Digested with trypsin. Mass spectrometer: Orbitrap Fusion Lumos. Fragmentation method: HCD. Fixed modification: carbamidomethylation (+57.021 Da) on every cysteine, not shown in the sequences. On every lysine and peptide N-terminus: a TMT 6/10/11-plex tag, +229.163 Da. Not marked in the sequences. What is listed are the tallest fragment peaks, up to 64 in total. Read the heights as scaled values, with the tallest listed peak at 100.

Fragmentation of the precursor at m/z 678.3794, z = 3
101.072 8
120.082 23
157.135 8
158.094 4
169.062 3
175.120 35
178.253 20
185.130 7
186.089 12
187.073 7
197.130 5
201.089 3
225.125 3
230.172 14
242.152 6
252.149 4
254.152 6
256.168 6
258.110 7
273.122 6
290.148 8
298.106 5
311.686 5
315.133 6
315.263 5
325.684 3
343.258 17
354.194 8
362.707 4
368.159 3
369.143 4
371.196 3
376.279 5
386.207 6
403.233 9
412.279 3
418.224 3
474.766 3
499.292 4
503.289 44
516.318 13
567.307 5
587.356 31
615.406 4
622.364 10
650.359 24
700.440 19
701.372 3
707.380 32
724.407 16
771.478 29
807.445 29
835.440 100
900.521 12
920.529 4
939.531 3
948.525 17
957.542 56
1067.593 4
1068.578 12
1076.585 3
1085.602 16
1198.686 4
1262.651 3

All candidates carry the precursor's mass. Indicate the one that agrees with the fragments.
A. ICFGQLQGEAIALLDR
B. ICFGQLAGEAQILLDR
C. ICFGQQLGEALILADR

The answer is A.

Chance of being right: 99%
Assignments:
  101.072 Q immonium
  120.082 F immonium
  157.135 internal AI-CO
  158.094 y1-NH3
  169.062 internal GE-H2O
  175.120 y1
  185.130 internal AI
  186.089 internal GQ
  187.073 internal GE
  201.089 internal EA
  230.172 intact tag
  242.152 internal QL
  256.168 internal AIA
  258.110 internal GEA
  273.122 y2-NH3
  290.148 y2
  315.133 internal QGE
  315.263 a1
  343.258 b1
  371.196 internal GEAI
  386.207 y3-NH3
  403.233 y3
  499.292 y4-NH3
  503.289 b2
  516.318 y4
  587.356 y5
  622.364 a3
  650.359 b3
  700.440 y6
  707.380 b4
  771.478 y7
  807.445 a5
  835.440 b5
  900.521 y8
  920.529 a6
  939.531 y9-H2O
  948.525 b6
  957.542 y9
  1067.593 y10-H2O
  1068.578 y10-NH3
  1076.585 b7
  1085.602 y10
  1198.686 y11
  1262.651 b9